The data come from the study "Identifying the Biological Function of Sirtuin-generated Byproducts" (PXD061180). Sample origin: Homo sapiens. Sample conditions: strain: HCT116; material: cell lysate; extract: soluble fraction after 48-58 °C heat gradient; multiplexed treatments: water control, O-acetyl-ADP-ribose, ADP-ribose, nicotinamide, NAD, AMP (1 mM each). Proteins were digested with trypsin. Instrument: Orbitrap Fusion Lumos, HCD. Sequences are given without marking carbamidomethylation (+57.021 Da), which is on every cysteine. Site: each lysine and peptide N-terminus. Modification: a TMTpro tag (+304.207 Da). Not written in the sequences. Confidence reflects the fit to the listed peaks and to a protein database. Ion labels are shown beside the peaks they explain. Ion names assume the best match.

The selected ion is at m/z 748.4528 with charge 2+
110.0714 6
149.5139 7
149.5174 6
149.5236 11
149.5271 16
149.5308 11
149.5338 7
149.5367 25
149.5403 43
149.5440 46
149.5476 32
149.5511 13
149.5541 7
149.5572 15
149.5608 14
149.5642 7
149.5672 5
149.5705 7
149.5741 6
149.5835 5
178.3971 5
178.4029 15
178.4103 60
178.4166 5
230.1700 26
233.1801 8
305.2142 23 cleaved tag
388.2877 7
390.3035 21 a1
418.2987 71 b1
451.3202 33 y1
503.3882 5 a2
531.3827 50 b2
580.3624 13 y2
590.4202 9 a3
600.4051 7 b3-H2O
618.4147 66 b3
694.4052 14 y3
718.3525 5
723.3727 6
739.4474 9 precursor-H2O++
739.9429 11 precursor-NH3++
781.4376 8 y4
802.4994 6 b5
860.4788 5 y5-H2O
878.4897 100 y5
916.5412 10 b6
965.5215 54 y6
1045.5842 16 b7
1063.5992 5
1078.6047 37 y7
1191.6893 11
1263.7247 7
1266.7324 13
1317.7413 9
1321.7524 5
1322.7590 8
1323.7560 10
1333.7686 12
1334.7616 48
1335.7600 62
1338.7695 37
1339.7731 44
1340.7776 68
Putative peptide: LLSPSNEK
Estimated probability: 0.99
Modified residues: only the fixed ones | Elemental formula: C54[13C]14H116N12[15N]4O20 | Explained intensity: 43% | Bond coverage: 7 of 7 | From protein: Ubiquitin carboxyl-terminal hydrolase 10 (USP10, Q14694) | Position in protein: 545-552 | Taxon: Homo sapiens | Precursor neutral mass: 1494.891 Da | Order not shown by the fragments: none